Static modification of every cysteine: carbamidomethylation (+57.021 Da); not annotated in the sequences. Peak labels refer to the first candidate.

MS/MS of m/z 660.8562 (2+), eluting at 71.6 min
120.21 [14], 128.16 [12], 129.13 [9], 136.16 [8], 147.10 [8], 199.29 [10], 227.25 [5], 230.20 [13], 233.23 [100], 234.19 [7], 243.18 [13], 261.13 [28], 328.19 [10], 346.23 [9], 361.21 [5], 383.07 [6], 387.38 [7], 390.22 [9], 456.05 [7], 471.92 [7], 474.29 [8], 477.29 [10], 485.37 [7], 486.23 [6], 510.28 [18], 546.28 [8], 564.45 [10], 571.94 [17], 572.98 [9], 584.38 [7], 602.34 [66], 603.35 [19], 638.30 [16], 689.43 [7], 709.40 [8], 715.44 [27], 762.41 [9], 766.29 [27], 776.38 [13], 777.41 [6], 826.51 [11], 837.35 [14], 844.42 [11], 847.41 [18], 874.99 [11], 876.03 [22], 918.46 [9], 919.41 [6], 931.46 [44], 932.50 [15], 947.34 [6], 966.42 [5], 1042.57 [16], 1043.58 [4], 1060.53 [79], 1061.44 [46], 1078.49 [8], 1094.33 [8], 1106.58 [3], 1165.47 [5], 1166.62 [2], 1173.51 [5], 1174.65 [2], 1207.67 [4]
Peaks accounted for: 147.10 (y1 +K), 361.21 (y3 +TL), 602.34 (y6 +PGS), 715.44 (y7 +L), 844.42 (y8 +E), 931.46 (y9 +S), 1060.53 (y10 +E), 1173.51 (y11 +I), 261.13 (b2 +FI), 390.22 (b3 +E), 477.29 (b4 +S), 584.38 (y6-H2O), 826.51 (y8-H2O), 1042.57 (y10-H2O), 233.23 (a2), 243.18 (y2-NH3 or b2-H2O), 603.35 (y6 13C), 932.50 (y9 13C)
Ranking:
- FIESELPGSTLK (99%)
Modifications: none | Chemical formula: C60H97N13O20 | Explained intensity: 51% | Bonds covered: 8 of 11 | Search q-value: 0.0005 | Protein match: P-type phospholipid transporter (abca1b, E7F2Y6) | Observed mass: 1319.698 Da | Stretches of unproven order: P7-S9, T10-L11

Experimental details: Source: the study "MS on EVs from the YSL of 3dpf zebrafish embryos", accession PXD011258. In terms of species, the sample is from Danio rerio. Sample details: material: extracellular vesicles. Peptides were produced with trypsin as the protease. Peptides were fragmented with HCD and the spectra were recorded on LTQ Orbitrap. MS2 resolution: low (0.5 m/z tolerance).